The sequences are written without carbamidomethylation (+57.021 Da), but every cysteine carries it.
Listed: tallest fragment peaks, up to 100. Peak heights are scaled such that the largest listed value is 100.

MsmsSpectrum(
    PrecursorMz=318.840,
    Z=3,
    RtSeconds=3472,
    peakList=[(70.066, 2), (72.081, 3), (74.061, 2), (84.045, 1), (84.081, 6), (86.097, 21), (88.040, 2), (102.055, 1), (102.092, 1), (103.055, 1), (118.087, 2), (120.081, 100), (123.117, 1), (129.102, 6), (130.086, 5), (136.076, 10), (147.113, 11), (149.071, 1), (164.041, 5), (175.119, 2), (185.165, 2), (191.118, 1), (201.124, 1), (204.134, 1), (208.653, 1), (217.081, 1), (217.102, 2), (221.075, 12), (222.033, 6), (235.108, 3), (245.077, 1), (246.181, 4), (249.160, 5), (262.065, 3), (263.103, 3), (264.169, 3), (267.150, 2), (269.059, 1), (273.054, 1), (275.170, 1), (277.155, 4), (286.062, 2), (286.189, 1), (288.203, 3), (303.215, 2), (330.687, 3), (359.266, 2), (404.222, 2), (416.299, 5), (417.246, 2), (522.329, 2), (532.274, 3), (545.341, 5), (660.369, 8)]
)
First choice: FFDEIRK (99%)
Modified residues: none
Chemical formula: C45H67N11O12
Matched intensity: 69%
Cleavages seen: 6 of 6
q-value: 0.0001
Species: Caenorhabditis elegans
Fragment matches: 74.061 = y1++, 84.045 = imm E-H2O, 84.081 = imm K-NH3, 86.097 = imm L/I, 88.040 = imm D, 102.055 = imm E, 120.081 = imm F, 129.102 = y1-H2O+, 130.086 = y1-NH3+, 147.113 = y1+, 208.653 = y3++, 217.081 = DE-CO internal, 235.108 = FD-CO internal, 245.077 = DE internal, 263.103 = FD internal, 264.169 = y4-H2O++, 267.150 = a2+, 286.189 = y2-NH3+, 303.215 = y2+, 330.687 = y5++, 404.222 = y6++, 416.299 = y3+, 545.341 = y4+, 660.369 = y5+

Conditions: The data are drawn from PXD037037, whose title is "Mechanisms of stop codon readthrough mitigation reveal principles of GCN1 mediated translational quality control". The study covers Caenorhabditis elegans and Homo sapiens. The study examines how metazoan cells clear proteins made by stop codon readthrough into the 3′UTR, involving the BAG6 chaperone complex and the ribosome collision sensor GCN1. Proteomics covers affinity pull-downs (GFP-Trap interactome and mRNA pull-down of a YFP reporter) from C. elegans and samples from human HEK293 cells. Proteins were digested with trypsin. Which instrument and fragmentation? Q Exactive HF and HCD.